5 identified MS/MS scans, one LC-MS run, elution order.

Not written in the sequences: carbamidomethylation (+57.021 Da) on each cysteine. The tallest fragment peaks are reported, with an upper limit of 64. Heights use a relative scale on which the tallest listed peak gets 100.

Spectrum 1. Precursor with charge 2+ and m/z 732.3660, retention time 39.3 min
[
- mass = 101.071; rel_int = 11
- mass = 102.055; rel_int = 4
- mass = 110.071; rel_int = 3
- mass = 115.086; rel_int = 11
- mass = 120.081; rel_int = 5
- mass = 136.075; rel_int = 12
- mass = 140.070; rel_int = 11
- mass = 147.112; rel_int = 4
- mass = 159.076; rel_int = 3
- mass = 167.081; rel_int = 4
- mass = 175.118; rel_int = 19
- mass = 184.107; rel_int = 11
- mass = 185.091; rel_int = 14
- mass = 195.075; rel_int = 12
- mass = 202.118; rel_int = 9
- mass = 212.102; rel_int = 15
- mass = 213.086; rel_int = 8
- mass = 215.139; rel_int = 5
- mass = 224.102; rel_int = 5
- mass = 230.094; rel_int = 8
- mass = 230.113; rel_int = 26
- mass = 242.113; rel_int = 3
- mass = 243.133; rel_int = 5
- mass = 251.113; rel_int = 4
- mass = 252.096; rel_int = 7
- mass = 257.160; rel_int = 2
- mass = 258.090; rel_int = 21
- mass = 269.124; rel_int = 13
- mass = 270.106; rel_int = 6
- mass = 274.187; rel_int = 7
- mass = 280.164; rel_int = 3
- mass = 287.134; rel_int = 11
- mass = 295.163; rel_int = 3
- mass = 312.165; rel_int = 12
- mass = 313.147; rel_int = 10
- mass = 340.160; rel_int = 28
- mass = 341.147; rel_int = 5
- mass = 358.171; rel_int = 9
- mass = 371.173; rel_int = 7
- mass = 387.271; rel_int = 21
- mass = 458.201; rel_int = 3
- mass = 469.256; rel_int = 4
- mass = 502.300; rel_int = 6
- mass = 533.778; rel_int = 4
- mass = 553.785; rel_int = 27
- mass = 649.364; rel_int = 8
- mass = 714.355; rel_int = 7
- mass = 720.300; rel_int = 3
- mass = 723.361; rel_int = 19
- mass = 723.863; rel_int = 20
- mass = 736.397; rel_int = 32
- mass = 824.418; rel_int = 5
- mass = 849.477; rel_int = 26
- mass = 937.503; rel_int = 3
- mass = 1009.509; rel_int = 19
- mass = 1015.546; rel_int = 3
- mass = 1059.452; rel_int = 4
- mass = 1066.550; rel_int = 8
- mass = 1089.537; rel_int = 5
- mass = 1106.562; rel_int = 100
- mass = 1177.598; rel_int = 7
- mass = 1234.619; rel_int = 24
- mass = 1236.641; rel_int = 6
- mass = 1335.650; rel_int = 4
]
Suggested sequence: QTGAPCLSFDIVR, 99%
Interpreted peaks: y1 at 175.118; y2 at 274.187; y3 at 387.271; y4 at 502.300; y5 at 649.364; y6 at 736.397; y7 at 849.477; y8 at 1009.509; y9 at 1106.562; y9^2 at 553.785; y10 at 1177.598; y11 at 1234.619; b2 at 230.113; b3 at 287.134; b4 at 358.171; y2-NH3 at 257.160; y9-NH3 at 1089.537; b2-H2O at 212.102; b2-NH3 at 213.086; b3-H2O at 269.124; b3-NH3 at 270.106; b4-H2O at 340.160; b4-NH3 at 341.147; b10-H2O at 1059.452; a1 at 101.071; a2 at 202.118; parent-H2O^2 at 723.361; internal-TG at 159.076; internal-PC-CO at 230.094; internal-PC at 258.090; internal-PCL at 371.173; internal-PCLSFD at 720.300; Imm-F at 120.081; parent-H2O^2 isotope at 723.863

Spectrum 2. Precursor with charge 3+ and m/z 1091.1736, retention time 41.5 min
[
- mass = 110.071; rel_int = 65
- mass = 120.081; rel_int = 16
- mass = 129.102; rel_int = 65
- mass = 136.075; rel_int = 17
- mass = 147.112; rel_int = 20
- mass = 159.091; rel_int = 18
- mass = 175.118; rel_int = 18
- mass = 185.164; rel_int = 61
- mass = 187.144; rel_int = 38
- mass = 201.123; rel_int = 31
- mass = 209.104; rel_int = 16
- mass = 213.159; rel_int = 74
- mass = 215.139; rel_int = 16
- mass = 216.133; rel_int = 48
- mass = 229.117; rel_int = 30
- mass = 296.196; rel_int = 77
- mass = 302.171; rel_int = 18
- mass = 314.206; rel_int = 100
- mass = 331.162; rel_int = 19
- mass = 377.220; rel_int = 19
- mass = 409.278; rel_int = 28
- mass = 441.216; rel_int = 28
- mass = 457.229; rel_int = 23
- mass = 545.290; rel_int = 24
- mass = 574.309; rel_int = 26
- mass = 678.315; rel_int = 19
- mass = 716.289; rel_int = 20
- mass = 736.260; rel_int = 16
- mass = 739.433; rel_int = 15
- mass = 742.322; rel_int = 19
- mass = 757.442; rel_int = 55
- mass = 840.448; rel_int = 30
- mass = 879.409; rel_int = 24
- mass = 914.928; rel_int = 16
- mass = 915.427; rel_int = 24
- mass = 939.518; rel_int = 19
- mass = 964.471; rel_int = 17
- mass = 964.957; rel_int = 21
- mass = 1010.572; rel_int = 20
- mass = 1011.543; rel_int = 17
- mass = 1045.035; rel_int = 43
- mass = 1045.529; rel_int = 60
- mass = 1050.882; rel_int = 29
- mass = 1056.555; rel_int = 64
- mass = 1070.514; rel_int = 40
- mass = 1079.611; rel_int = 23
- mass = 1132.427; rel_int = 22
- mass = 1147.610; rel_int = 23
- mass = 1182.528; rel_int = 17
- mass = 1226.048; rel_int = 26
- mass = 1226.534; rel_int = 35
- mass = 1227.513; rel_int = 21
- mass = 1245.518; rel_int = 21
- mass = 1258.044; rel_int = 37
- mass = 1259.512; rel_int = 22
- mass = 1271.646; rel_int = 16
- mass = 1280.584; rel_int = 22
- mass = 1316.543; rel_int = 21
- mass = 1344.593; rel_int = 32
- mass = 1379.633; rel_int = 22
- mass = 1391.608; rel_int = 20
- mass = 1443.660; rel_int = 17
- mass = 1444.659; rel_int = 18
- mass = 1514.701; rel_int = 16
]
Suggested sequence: LVTISKDPYEACDGAHAVVICTEWDM[Oxidation]FK, 90%
Interpreted peaks: y1 at 147.112; y3 at 441.216; y5 at 742.322; y8 at 1132.427; y9 at 1245.518; y10 at 1344.593; y11 at 1443.660; y12 at 1514.701; y21^2 at 1258.044; b2 at 213.159; b3 at 314.206; b7 at 757.442; b16^2 at 879.409; b17^2 at 914.928; b18^2 at 964.471; y1-H2O at 129.102; y3-CH4SO at 377.220; y9-H2O at 1227.513; b3-H2O at 296.196; b4-H2O at 409.278; b7-H2O at 739.433; a2 at 185.164; internal-TI-CO at 187.144; internal-VT at 201.123; internal-AH at 209.104; internal-TI at 215.139; internal-SK at 216.133; internal-TIS at 302.171; internal-SKD at 331.162; internal-PYEACD at 736.260; Imm-H at 110.071; Imm-F at 120.081; Imm-Y at 136.075; Imm-W at 159.091; b17^2 isotope at 915.427; y11 isotope at 1444.659

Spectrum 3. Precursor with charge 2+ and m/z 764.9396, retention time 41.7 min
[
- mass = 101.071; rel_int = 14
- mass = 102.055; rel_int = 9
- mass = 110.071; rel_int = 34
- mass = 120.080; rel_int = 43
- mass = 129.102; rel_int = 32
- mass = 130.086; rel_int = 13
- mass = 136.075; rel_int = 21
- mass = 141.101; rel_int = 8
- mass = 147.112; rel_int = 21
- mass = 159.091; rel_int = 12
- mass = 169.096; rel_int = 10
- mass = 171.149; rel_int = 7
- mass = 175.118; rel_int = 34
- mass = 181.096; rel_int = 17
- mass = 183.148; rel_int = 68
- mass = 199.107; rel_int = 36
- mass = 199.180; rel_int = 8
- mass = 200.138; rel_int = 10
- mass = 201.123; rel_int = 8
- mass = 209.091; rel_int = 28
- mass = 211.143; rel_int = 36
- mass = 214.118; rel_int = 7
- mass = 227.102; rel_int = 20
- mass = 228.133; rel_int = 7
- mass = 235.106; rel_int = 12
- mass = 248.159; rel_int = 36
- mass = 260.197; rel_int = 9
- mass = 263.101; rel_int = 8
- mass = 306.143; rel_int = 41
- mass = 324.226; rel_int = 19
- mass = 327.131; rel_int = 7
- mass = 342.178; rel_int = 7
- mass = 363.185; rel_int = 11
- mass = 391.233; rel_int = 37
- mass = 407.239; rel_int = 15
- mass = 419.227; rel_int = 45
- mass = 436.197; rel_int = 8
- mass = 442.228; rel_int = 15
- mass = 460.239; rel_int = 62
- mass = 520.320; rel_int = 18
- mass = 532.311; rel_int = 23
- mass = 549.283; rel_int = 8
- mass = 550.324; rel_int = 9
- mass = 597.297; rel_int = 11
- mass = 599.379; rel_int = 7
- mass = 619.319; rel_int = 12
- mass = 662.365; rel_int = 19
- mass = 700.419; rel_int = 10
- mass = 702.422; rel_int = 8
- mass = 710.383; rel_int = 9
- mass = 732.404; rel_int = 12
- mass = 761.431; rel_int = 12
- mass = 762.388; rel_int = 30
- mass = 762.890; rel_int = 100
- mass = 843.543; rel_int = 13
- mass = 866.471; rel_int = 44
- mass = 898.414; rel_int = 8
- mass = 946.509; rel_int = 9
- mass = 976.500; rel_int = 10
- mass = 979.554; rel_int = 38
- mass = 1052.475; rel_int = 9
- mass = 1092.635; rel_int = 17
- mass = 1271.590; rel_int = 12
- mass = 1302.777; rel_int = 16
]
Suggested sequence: EPPLLLGVLHPN[Deamidated]TK, 99%
Interpreted peaks: y1 at 147.112; y2 at 248.159; y3 at 363.185; y4 at 460.239; y5 at 597.297; y6 at 710.383; y8 at 866.471; y9 at 979.554; y10 at 1092.635; y12 at 1302.777; y13^2 at 700.419; b2 at 227.102; b5 at 550.324; y1-H2O at 129.102; y1-NH3 at 130.086; y4-H2O at 442.228; b2-H2O at 209.091; b3-H2O at 306.143; b4-H2O at 419.227; b5-H2O at 532.311; b7-H2O at 702.422; a1 at 102.055; a2 at 199.107; internal-PL-CO at 183.148; internal-PL at 211.143; internal-PLL at 324.226; internal-GVLH at 407.239; Imm-H at 110.071

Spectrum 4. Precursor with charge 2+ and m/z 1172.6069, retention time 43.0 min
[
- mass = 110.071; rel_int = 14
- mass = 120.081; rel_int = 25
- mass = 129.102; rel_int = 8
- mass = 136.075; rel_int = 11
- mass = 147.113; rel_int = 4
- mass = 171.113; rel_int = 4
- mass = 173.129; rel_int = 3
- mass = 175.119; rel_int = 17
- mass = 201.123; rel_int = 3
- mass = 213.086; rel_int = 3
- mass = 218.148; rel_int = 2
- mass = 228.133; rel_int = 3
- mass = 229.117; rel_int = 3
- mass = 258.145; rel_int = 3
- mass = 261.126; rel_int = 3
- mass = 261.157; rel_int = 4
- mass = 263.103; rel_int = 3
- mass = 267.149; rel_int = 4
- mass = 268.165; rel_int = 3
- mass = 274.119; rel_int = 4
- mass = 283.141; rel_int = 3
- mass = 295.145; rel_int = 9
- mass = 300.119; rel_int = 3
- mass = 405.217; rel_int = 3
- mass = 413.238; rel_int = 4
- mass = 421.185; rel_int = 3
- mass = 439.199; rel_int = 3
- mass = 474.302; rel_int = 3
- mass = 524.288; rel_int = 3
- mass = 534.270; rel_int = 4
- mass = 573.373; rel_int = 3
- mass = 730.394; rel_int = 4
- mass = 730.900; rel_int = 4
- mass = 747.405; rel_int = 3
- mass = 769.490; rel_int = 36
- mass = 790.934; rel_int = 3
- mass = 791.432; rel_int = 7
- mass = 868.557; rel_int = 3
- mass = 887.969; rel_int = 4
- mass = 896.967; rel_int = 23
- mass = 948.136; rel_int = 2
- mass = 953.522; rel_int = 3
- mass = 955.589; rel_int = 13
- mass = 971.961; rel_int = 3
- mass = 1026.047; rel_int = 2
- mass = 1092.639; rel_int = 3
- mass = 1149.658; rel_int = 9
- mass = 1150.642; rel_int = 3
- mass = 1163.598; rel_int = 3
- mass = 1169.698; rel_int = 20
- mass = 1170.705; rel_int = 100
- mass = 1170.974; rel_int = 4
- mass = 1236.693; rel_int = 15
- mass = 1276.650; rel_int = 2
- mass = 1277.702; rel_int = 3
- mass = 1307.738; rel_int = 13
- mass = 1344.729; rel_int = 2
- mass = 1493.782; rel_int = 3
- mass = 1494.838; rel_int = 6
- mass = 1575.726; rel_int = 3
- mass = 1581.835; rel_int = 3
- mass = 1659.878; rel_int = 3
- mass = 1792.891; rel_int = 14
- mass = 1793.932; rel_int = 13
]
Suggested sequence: FFGSLPDSWASGHSVPVVTVVR, 99%
Interpreted peaks: y1 at 175.119; y4 at 474.302; y5 at 573.373; y7 at 769.490; y8 at 868.557; y9 at 955.589; y10 at 1092.639; y11 at 1149.658; y12 at 1236.693; y13 at 1307.738; y14^2 at 747.405; y15^2 at 790.934; y17^2 at 896.967; y18^2 at 953.522; b2 at 295.145; b4 at 439.199; b15 at 1575.726; y17-H2O^2 at 887.969; b4-H2O at 421.185; b5-H2O at 534.270; a2 at 267.149; parent-H2O^2 at 1163.598; internal-SL-CO at 173.129; internal-SL at 201.123; internal-PD at 213.086; internal-GSL at 258.145; internal-SW at 274.119; internal-PDS at 300.119; Imm-H at 110.071; Imm-F at 120.081

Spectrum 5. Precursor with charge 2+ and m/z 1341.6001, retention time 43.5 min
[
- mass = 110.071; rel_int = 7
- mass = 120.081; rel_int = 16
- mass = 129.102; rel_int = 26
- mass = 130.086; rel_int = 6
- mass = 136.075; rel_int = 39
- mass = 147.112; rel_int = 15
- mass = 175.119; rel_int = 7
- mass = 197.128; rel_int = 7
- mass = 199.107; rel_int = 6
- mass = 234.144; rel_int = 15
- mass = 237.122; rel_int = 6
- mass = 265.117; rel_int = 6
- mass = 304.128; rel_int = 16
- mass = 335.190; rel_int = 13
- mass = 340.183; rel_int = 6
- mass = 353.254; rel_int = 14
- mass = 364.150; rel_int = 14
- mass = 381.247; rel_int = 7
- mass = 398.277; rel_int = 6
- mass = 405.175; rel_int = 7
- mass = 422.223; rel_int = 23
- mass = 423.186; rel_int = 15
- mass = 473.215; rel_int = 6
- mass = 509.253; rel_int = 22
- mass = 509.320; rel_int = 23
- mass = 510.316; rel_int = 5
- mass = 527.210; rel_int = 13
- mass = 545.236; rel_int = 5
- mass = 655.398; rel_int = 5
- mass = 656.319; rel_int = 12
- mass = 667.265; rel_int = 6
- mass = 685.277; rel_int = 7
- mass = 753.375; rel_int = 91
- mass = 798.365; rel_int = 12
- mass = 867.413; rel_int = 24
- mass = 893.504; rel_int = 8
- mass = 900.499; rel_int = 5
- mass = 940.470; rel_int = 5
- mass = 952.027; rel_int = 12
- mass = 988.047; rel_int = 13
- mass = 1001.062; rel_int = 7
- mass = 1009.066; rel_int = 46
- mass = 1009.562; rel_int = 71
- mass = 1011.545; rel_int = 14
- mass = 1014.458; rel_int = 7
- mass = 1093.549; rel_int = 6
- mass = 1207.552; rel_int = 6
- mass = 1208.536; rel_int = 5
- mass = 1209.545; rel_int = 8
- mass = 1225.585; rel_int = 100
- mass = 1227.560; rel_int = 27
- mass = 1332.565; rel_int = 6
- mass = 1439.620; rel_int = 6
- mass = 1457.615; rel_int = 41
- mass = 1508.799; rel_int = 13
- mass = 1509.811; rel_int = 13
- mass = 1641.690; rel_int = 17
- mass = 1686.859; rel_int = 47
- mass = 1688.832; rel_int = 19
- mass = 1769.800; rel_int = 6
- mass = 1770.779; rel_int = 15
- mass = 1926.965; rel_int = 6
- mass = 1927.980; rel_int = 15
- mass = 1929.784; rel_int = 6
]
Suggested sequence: GTYTFDIDKWDDPNFNPFSSTSK, 99%
Interpreted peaks: y1 at 147.112; y2 at 234.144; y3 at 335.190; y4 at 422.223; y5 at 509.253; y6 at 656.319; y7 at 753.375; y8 at 867.413; y11 at 1225.585; y14 at 1641.690; y15 at 1769.800; b4 at 423.186; b6 at 685.277; b7 at 798.365; b10 at 1227.560; b12 at 1457.615; y1-H2O at 129.102; y1-NH3 at 130.086; y11-H2O at 1207.552; y11-NH3 at 1208.536; b3-H2O at 304.128; b4-H2O at 405.175; b6-H2O at 667.265; b10-H2O at 1209.545; b12-H2O at 1439.620; internal-TY-CO at 237.122; internal-TY at 265.117; internal-TFD at 364.150; internal-PNFN at 473.215; internal-YTFD at 527.210; internal-DKWD at 545.236; Imm-F at 120.081; Imm-Y at 136.075

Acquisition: Source organism: Homo sapiens. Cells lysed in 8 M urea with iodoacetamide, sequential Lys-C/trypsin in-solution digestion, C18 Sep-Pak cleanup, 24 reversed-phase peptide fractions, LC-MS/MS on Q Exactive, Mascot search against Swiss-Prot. Recorded for this sample: run type: fraction series; strain: HCCLM3; material: cells; health: hepatocellular carcinoma; method: Q Exactive, data-dependent LC-MS/MS. MS/MS fragmentation: HCD.